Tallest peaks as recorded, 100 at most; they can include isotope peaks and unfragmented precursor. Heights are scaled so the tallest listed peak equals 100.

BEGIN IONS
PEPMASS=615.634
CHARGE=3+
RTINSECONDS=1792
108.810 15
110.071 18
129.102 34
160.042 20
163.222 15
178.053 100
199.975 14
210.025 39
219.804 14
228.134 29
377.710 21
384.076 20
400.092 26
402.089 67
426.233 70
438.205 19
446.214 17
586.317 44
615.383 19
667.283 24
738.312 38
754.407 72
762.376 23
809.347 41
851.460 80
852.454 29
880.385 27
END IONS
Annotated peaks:
110.071	H immonium
129.102	y(1)-H2O
228.134	int. IN
377.710	y(7)(2+)
426.233	y(8)(2+)
438.205	b(4)
586.317	y(5)
667.283	b(6)
738.312	b(7)
754.407	y(7)
809.347	b(8)
851.460	y(8)
880.385	b(9)
Best candidate: NVHSNDAAANPPAPDINK (confidence 90%)
Elemental formula: C77H121N25O28 | Matched intensity: 55% | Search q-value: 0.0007 | Precursor neutral mass: 1843.880 Da | Cleavage: one end was not made by the enzyme | Residues whose order the peaks leave open: N1-S4, N5-D6, P12-A13, P14-K18

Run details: Cleavage enzyme: trypsin. The measurements used Q Exactive as the mass spectrometer and HCD for fragmentation.